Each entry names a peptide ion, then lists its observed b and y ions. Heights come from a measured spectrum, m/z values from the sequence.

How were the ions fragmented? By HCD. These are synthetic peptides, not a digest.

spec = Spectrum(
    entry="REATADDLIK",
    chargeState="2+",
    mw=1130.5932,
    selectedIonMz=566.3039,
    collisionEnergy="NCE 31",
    peak_list=[(147.113, 85, "y1"), (260.197, 28, "y2"), (286.151, 7, "b2"), (302.171, 1, "y5++"), (322.654, 1, "b6++"), (337.690, 1, "y6++"), (373.281, 14, "y3"), (380.167, 13, "b7++"), (436.709, 3, "b8++"), (458.236, 4, "b4"), (488.253, 4, "y9++"), (488.308, 10, "y4"), (529.273, 7, "b5"), (644.300, 20, "b6"), (674.372, 9, "y6"), (759.327, 100, "b7"), (775.420, 1, "y7"), (846.457, 2, "y8"), (872.411, 64, "b8"), (975.499, 1, "y9"), (985.495, 32, "b9")]
)

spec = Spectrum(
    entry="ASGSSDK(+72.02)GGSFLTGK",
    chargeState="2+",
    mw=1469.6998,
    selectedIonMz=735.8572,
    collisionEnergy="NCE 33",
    peak_list=[(147.113, 71, "y1"), (159.076, 19, "b2"), (204.134, 43, "y2"), (216.098, 13, "b3"), (303.130, 13, "b4"), (305.182, 64, "y3"), (418.266, 17, "y4"), (565.334, 18, "y5"), (652.366, 8, "y6"), (709.388, 25, "y7"), (766.409, 100, "y8"), (966.525, 32, "y9"), (1081.552, 33, "y10"), (1168.584, 32, "y11"), (1255.616, 13, "y12")]
)

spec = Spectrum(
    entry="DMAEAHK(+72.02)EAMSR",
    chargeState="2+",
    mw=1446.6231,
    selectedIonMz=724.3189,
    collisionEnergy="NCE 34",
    peak_list=[(175.119, 22, "y1"), (247.075, 67, "b2"), (262.151, 13, "y2"), (318.112, 41, "b3"), (393.191, 12, "y3"), (447.154, 20, "b4"), (464.229, 34, "y4"), (465.727, 67, "y7++"), (501.245, 35, "y8++"), (518.192, 6, "b5"), (565.767, 17, "y9++"), (593.271, 55, "y5"), (601.285, 43, "y10++"), (655.250, 16, "b6"), (666.805, 23, "y11++"), (793.387, 99, "y6"), (855.367, 8, "b7"), (930.446, 100, "y7"), (984.409, 11, "b8"), (1001.483, 77, "y8"), (1055.446, 8, "b9"), (1130.526, 39, "y9"), (1186.487, 5, "b10"), (1201.563, 35, "y10"), (1332.604, 2, "y11")]
)

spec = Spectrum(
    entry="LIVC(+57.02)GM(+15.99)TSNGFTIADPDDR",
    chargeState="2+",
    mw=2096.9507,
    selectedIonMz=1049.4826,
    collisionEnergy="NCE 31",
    peak_list=[(175.119, 40, "y1"), (227.175, 34, "b2"), (290.146, 26, "y2"), (326.244, 5, "b3"), (486.274, 1, "b4"), (502.226, 100, "y4"), (543.296, 6, "b5"), (617.253, 31, "y5"), (688.290, 41, "y6"), (690.331, 1, "b6"), (791.379, 12, "b7"), (801.374, 27, "y7"), (902.421, 22, "y8"), (936.399, 3, "y17++"), (1307.586, 24, "y12"), (1408.634, 12, "y13"), (1555.669, 2, "y14"), (1612.691, 15, "y15")]
)

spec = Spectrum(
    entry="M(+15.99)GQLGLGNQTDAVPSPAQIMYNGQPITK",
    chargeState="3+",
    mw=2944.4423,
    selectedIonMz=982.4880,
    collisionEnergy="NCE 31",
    peak_list=[(147.113, 27, "y1"), (248.160, 35, "y2"), (333.123, 22, "b3"), (361.245, 4, "y3"), (379.214, 1, "y7++"), (446.207, 16, "b4"), (458.297, 100, "y4"), (503.228, 16, "b5"), (582.808, 2, "y10++"), (586.356, 3, "y5"), (616.312, 16, "b6"), (643.377, 24, "y6"), (730.882, 18, "y13++"), (757.420, 18, "y7"), (774.398, 16, "y14++"), (787.377, 12, "b8"), (822.924, 27, "y15++"), (907.977, 1, "y17++"), (915.435, 21, "b9"), (920.484, 44, "y8"), (1016.483, 10, "b10"), (1051.524, 35, "y9"), (1080.044, 3, "y20++"), (1131.510, 4, "b11"), (1137.065, 3, "y21++"), (1164.608, 24, "y10"), (1202.547, 44, "b12"), (1292.667, 5, "y11"), (1301.615, 25, "b13"), (1363.704, 3, "y12"), (1398.668, 7, "b14"), (1460.757, 7, "y13"), (1547.789, 10, "y14"), (1644.841, 40, "y15"), (1781.849, 2, "b18")]
)

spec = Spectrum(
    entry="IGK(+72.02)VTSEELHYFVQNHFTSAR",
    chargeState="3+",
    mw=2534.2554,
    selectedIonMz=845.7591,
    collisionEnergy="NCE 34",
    peak_list=[(171.113, 4, "b2"), (175.119, 12, "y1"), (246.156, 4, "y2"), (286.176, 5, "b5++"), (333.188, 6, "y3"), (371.229, 100, "b3"), (434.236, 9, "y4"), (470.297, 4, "b4"), (480.736, 2, "y8++"), (530.270, 4, "y9++"), (581.304, 14, "y5"), (603.804, 4, "y10++"), (685.336, 9, "y11++"), (718.363, 12, "y6"), (753.865, 19, "y12++"), (787.420, 3, "b7"), (810.408, 5, "y13++"), (832.406, 19, "y7"), (874.929, 4, "y14++"), (939.450, 3, "y15++"), (960.465, 28, "y8"), (982.966, 16, "y16++"), (1033.490, 49, "y17++"), (1059.533, 28, "y9"), (1083.024, 33, "y18++"), (1183.082, 4, "y19++"), (1206.601, 46, "y10"), (1211.593, 13, "y20++"), (1369.665, 39, "y11"), (1506.724, 22, "y12")]
)

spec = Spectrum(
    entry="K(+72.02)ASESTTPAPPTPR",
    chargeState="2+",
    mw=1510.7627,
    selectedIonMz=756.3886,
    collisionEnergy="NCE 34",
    peak_list=[(175.119, 81, "y1"), (272.160, 36, "b2"), (272.172, 9, "y2"), (359.193, 22, "b3"), (470.272, 58, "y4"), (488.235, 12, "b4"), (567.325, 46, "y5"), (735.415, 100, "y7"), (836.462, 27, "y8"), (937.510, 21, "y9"), (1024.542, 26, "y10"), (1153.585, 18, "y11"), (1240.606, 66, "b12"), (1240.617, 66, "y12"), (1311.654, 14, "y13")]
)

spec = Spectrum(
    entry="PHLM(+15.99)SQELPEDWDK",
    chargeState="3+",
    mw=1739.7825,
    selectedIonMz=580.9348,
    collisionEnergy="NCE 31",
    peak_list=[(147.113, 90, "y1"), (235.119, 15, "b2"), (248.123, 3, "b4++"), (262.140, 8, "y2"), (282.127, 2, "y4++"), (348.203, 4, "b3"), (355.668, 10, "b6++"), (395.174, 40, "y6++"), (420.189, 37, "b7++"), (448.219, 8, "y3"), (451.716, 3, "y7++"), (495.238, 13, "b4"), (563.246, 34, "y4"), (582.270, 9, "b5"), (623.783, 3, "y10++"), (647.293, 1, "b11++"), (692.289, 20, "y5"), (710.329, 23, "b6"), (740.332, 1, "b12++"), (789.341, 100, "y6"), (797.846, 3, "b13++"), (822.372, 4, "y13++"), (839.372, 59, "b7"), (902.425, 6, "y7"), (952.456, 8, "b8")]
)

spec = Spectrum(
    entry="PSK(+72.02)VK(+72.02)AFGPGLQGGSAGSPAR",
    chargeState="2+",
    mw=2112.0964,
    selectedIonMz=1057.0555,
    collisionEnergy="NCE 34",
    peak_list=[(175.119, 10, "y1"), (343.209, 10, "y3"), (385.208, 46, "b3"), (430.241, 4, "y4"), (484.277, 41, "b4"), (487.262, 6, "y5"), (558.299, 3, "y6"), (684.393, 13, "b5"), (702.353, 4, "y8"), (755.430, 12, "b6"), (759.374, 19, "y9"), (887.433, 13, "y10"), (902.498, 5, "b7"), (1000.517, 6, "y11"), (1057.538, 19, "y12"), (1154.591, 53, "y13"), (1211.613, 100, "y14"), (1358.681, 65, "y15"), (1429.718, 64, "y16"), (1629.834, 34, "y17"), (1728.903, 15, "y18")]
)

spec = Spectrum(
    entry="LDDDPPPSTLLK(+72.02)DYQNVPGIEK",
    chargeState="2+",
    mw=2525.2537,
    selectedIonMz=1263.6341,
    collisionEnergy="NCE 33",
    peak_list=[(147.113, 4, "y1"), (229.118, 8, "b2"), (276.155, 10, "y2"), (389.239, 6, "y3"), (446.261, 6, "y4"), (459.172, 8, "b4"), (543.314, 100, "y5"), (556.225, 8, "b5"), (653.278, 7, "b6"), (986.025, 18, "y17++"), (1034.552, 21, "y18++"), (1047.547, 12, "y9"), (1162.574, 9, "y10"), (1362.690, 8, "y11"), (1475.774, 4, "y12")]
)